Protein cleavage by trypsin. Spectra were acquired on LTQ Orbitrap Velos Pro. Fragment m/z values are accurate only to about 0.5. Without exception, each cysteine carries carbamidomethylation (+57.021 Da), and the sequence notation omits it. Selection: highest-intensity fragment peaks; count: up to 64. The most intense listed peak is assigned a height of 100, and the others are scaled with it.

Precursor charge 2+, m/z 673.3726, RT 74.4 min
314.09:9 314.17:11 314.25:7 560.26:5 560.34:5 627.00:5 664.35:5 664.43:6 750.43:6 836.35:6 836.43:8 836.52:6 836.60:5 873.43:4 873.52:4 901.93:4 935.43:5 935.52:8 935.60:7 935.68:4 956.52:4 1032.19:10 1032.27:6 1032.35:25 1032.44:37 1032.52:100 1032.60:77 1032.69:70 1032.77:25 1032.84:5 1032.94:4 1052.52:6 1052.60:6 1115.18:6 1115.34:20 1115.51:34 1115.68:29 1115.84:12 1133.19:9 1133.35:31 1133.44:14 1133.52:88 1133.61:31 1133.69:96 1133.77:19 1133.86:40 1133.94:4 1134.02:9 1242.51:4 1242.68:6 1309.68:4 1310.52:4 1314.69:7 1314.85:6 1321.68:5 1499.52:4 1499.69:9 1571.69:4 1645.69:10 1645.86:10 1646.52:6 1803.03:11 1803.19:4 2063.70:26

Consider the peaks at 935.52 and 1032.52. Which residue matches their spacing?
Between the peaks lies a gap of 97.00, matching proline (P), for which the residue mass is 97.05.

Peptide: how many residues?
Residues: 12.

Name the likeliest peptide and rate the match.
VITPVFEGLNEK
Reliability: 0.99
Competing matches: none found

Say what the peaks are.
314.17 b3 | 560.34 y5 | 664.43 precursor-H2O 2+ | 836.43 y7 | 935.52 y8 | 956.52 b9 | 1032.52 y9 | 1052.60 b10-H2O | 1115.68 y10-H2O | 1133.69 y10

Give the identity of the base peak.
The peak at m/z 1032.52 comes from y9, that is, the last 9 residues (PVFEGLNEK), charge 1+.

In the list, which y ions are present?
y5, y7, y8, y9 and y10.